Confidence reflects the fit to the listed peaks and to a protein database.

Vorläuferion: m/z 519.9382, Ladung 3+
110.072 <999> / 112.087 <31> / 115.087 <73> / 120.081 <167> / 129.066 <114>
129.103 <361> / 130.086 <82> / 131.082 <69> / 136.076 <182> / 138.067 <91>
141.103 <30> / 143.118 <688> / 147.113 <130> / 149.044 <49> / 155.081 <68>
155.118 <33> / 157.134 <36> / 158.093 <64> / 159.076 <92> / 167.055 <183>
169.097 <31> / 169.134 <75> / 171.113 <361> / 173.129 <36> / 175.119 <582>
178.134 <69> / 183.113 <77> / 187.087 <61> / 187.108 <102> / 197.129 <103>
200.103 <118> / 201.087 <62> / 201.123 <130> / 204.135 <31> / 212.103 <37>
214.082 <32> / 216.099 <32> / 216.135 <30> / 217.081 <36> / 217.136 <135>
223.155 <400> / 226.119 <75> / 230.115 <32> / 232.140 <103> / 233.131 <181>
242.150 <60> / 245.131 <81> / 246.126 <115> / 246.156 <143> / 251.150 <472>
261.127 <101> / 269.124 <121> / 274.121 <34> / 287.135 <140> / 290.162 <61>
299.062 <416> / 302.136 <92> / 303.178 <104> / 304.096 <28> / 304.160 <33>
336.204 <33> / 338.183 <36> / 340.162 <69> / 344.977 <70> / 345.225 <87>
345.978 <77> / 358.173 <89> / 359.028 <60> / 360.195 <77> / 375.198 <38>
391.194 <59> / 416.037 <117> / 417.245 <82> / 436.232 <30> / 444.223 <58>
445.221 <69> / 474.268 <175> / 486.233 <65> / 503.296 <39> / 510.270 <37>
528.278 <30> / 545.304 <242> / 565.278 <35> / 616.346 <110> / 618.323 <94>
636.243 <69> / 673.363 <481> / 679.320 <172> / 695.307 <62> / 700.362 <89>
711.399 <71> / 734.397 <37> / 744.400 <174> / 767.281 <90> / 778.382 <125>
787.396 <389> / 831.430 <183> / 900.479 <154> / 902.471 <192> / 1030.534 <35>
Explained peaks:
112.087	imm(R-NH3)
143.118	a2
158.093	y1-NH3
171.113	b2
175.119	y1
200.103	AGA internal
212.103	ASA-H2O internal
216.099	GAS internal
230.115	ASA internal
242.150	b3
246.156	y2
269.124	SAQ-H2O internal
287.135	SAQ internal
345.225	y3
358.173	ASAQ internal
474.268	y4
510.270	b7-H2O
528.278	b7
545.304	y5
616.346	y6
673.363	y7
744.400	y8
831.430	y9
902.471	y10
1030.534	y11
Peptide candidates:
1) AVAGASAQASAGAAEVAR - 99%
PTMs: none | Bonds covered: 13 of 17 | From protein: Cell division protein FtsK (MXAN_5187, Q1D1Y3) | Location: 78-95 | Species: Myxococcus xanthus | Observed mass: 1556.793 Da | Residues the ladder does not order: A1-V2, G4-A7

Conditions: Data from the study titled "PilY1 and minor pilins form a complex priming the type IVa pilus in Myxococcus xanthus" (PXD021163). The sample was sourced from Myxococcus xanthus DK 1622. The sample was digested using trypsin. Instrument | Q Exactive.